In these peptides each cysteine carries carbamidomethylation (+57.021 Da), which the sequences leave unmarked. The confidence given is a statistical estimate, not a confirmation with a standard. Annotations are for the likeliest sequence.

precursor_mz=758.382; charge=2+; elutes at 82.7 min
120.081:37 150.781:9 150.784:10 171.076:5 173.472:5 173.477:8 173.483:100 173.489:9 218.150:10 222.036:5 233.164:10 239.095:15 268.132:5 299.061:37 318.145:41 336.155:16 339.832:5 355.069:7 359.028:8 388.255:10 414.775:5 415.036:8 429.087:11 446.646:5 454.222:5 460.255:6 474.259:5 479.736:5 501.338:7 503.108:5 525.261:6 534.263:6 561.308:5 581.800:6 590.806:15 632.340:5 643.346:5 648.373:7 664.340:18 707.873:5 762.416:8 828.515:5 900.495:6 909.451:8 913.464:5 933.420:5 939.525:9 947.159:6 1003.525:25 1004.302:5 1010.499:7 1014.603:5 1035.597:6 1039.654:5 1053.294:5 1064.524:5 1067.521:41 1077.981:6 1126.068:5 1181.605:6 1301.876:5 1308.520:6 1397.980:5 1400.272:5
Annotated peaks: 218.150 y2 +AK | 388.255 y4 +GL | 501.338 y5 +L | 648.373 y6 +M[Oxidation] | 762.416 y7 +N | 909.451 y8 +M[Oxidation] | 1010.499 y9 +T | 1067.521 y10 +G | 534.263 y10^2+ | 590.806 y11^2+ +L | 664.340 y12^2+ +F | 336.155 b3 +TSF | 1003.525 y10-CH4SO | 525.261 y10-H2O^2+ | 581.800 y11-H2O^2+ | 632.340 y12-CH4SO^2+ | 171.076 b2-H2O | 318.145 b3-H2O | 120.081 immonium F
Likeliest peptide: TSFLGTM[Oxidation]NM[Oxidation]LGLAK
ID confidence: confident
Modified residues: oxidation on M7 and oxidation on M9; Monoisotopic mass: 1514.7473 Da; Share of listed intensity explained: 40%; Backbone bonds with an ion: 10 of 13; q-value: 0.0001; Protein: UDP-glucuronate decarboxylase (CHLRE_03g169400v5, A8IEW6); Position in protein: 108-121; Precursor neutral mass: 1514.749 Da; Order taken from the database: T1-S2, G11-L12, A13-K14

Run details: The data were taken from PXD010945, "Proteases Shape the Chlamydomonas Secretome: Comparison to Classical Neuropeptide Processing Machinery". Species: Chlamydomonas reinhardtii. Recorded for this sample: material: soluble secretome of mating gametes; extract: SDS-PAGE gel slice, tryptic digest. Proteins were proteolysed with trypsin. These are HCD spectra acquired on Orbitrap Fusion.